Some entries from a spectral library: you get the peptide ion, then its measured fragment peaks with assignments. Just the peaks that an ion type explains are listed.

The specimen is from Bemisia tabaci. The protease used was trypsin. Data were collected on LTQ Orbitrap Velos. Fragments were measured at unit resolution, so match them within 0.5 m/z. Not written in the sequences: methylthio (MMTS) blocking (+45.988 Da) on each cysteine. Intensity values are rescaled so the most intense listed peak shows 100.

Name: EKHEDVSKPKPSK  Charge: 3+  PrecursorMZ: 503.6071
240.2	15	b2-H2O
412.3	24	y11-H2O(3+) or y11-NH3(3+)
418.2	54	y11(3+)
436.1	25	y8(2+)
460.9	12	y12(3+)
468.3	7	b8-H2O(2+)
556.3	13	y5
617.5	28	y11-H2O(2+)
621.2	10	b5-H2O
622.2	3	b5-H2O isotope
626.4	100	y11(2+)
639.2	7	b5
672.9	6	b12-H2O(2+)
682.0	31	b12(2+)
Conf.: almost certain